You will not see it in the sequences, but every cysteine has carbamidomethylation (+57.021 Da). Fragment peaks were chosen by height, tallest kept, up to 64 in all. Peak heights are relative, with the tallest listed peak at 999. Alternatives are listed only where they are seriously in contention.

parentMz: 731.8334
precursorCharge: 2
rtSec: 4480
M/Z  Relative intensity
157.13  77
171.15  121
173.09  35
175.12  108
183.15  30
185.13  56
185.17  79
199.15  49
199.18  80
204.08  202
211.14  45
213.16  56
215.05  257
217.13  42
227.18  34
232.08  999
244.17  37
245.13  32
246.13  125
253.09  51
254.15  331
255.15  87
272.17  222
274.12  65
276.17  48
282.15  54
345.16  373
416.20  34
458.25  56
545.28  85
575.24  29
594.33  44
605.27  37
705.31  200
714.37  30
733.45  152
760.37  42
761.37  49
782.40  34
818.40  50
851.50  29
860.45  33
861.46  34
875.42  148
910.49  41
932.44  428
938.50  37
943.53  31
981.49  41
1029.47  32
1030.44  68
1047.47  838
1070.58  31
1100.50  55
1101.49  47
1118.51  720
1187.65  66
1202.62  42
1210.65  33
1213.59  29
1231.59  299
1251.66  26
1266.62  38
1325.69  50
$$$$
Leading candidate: ACLAN(deam)GGICSWPR, probability 0.99
Modified residues: deamidation on N5 | Monoisotopic mass: 1461.6493 Da | Error: +2.0 ppm | Matched intensity: 69% | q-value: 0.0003 | Protein match: Glucose-methanol-choline oxidoreductase N-terminal domain-containing protein (A0A8R2M2G7) | Position in protein: 127-139 | Organism: Bombyx mori | Order not fixed by the main ion series: A1-C2
Peaks accounted for: b2 = 232.08; y9 = 1047.47; y10 = 1118.51; y8 = 932.44; b3 = 345.16; y11 = 1231.59; y2 = 272.17; a2 = 204.08; y5 = 705.31; y7 = 875.42; internal CL-CO = 246.13; y1 = 175.12; y2-NH3 = 255.15; y4 = 545.28; internal LA-CO = 157.13; y9-NH3 = 1030.44; internal CL = 274.12; y3 = 458.25; internal LA = 185.13; y10-H2O = 1100.50; y6 = 818.40; y10-NH3 = 1101.49; b4 = 416.20; y11-H2O = 1213.59

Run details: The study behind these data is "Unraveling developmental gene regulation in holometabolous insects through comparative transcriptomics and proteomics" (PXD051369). The sample was taken from Bombyx mori. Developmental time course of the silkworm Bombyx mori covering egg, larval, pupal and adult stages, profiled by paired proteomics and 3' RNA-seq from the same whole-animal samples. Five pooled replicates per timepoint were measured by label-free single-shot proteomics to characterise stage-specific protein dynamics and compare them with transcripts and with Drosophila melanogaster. Experimental condition: material: whole animal; time: pupa, day 3 post-pupation; stage: pupa. The peptides come from proteins digested with trypsin. Precursors were fragmented using HCD; instrument: Orbitrap Exploris 480.